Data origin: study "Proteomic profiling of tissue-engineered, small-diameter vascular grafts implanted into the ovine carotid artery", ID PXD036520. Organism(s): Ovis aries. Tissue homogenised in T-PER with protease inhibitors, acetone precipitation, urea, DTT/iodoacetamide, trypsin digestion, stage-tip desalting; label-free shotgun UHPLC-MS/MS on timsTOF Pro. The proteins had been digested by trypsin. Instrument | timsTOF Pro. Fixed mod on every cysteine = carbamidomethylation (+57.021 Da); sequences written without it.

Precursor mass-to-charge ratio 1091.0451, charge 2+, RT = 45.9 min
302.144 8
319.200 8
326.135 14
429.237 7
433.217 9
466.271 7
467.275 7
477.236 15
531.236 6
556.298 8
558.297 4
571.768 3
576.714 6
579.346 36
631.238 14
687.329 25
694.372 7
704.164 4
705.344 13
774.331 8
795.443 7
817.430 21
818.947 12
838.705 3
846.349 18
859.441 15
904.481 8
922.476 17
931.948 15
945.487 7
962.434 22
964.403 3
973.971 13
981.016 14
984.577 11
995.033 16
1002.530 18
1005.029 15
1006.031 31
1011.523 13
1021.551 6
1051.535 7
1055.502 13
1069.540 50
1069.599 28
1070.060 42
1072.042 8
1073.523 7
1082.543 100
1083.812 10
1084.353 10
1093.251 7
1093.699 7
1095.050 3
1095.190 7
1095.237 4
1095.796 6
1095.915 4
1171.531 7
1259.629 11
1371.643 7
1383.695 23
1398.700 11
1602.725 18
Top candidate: [+43.0058]-EIFDSRGNPTVEVDLFTAK
Est. probability: 85%
Molecular formula: C96H149N25O33; Monoisotopic mass: 2180.0750 Da; Precursor error: +0.3 ppm; Matched intensity: 38%
Annotation: 319.200 [y3], 429.237 [internal TVEV], 466.271 [y4], 477.236 [internal DLFT], 571.768 [b10-H2O++], 579.346 [y5], 694.372 [y6], 774.331 [b6-NH3], 817.430 [y15++], 904.481 [y8-H2O], 922.476 [y8], 931.948 [b16++], 962.434 [b8], 973.971 [b17-NH3++], 1005.029 [y18++], 1021.551 [y9], 1082.543 [prec-NH3++], 1371.643 [b12-NH3], 1602.725 [b14]